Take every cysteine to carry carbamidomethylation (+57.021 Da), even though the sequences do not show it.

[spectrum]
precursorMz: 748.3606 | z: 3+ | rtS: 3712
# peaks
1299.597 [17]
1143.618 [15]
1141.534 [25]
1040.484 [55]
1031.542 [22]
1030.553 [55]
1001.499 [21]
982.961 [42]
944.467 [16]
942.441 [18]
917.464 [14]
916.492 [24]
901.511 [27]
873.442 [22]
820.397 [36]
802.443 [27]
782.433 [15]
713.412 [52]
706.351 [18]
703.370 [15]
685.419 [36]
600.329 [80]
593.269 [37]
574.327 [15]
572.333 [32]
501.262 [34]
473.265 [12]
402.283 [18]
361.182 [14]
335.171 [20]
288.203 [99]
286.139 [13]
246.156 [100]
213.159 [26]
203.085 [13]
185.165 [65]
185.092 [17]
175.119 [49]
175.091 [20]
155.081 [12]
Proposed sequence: RGGMVVICAGTTGYNLTMDAR, 99%
Theoretical neutral mass: 2242.0657 Da | Intensity explained: 59% | Cleavages seen: 14 of 20 | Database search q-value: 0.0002 | Neutral mass: 2242.060 Da
Identified fragments:
mz,ion
175.119,y1
185.165,internal VI-CO
213.159,internal VI
246.156,y2
361.182,y3
473.265,a5
501.262,b5
572.333,a6
593.269,y5
600.329,b6
685.419,a7
706.351,y6
713.412,b7
820.397,y7
873.442,b8
1001.499,b10
1040.484,y9
1141.534,y10
1299.597,y12

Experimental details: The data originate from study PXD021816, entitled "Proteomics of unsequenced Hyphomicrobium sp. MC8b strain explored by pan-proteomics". The sample analysed here came from Hyphomicrobium sp. MC8b. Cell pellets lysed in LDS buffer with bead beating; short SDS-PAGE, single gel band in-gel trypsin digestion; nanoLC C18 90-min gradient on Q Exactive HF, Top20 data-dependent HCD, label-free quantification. Recorded for this sample: strain: MC8b; material: cells; medium: mineral minimal medium; time: exponential phase; genome: PRJEB40967. Proteins were subjected to digestion with trypsin. The instrument in this experiment was Q Exactive HF.